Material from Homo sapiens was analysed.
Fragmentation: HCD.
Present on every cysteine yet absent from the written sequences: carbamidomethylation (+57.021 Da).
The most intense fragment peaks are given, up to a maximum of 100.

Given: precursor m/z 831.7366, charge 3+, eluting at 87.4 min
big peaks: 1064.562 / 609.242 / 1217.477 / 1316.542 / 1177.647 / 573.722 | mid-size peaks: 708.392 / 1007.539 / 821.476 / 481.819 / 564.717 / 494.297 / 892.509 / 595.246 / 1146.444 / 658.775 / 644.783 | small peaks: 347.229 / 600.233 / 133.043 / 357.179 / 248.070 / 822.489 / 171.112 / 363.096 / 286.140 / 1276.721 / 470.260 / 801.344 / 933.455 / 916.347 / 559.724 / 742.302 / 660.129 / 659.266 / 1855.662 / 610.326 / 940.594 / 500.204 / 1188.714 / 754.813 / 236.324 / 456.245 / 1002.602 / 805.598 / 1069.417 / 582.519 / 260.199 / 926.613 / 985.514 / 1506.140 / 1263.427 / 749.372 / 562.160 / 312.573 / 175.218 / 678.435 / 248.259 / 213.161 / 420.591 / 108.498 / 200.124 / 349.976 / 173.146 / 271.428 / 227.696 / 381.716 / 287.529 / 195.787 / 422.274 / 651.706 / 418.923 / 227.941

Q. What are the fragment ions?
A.
y2 260.199
y3 347.229
y4 494.297
y6 708.392
y7 821.476
y8 892.509
y9 1007.539
y10 1064.562
y11 1177.647
y12 1276.721
b2 248.070
b3 363.096
b8 916.347
b10 1146.444
b10++ 573.722
b11 1217.477
b11++ 609.242
b12 1316.542
b12++ 658.775
b15++ 801.344
b10-H2O++ 564.717
b11-H2O++ 600.233
a1 133.043
internal-AV 171.112
internal-VL 213.161
internal-LGD 286.140
internal-LGDA 357.179

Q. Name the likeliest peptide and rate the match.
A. CSDLESHSTEAVLGDALVDFSLK [confident]

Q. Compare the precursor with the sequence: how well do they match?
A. By calculation the m/z is 831.7320, which means an error of +5.6 ppm.